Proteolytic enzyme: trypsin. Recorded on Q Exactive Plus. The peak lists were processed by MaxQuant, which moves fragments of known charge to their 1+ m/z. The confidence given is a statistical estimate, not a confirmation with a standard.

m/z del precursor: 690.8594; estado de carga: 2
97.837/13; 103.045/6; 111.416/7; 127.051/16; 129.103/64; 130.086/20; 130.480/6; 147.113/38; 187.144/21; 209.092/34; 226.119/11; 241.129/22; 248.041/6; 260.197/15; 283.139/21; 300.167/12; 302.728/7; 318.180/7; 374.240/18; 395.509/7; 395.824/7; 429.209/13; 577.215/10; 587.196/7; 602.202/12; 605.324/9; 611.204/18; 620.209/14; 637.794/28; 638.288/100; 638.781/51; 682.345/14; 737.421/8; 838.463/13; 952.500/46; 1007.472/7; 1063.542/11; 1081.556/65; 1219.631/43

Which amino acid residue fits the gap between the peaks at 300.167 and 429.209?
The spacing of 129.042 matches glutamate (E), whose residue mass is 129.043.

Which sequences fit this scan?
(cam)-NKENTYSLNIK - highly likely, 85%

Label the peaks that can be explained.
{"y1": 147.113, "y2": 260.197, "y3": 374.240, "y6": 737.421, "y7": 838.463, "y8": 952.500, "y9": 1081.556, "y10^2": 605.324, "b2": 300.167, "b3": 429.209, "b8": 1007.472, "y1-H2O": 129.103, "y1-NH3": 130.086, "y9-H2O": 1063.542, "b2-NH3": 283.139, "parent-NH3^2": 682.345}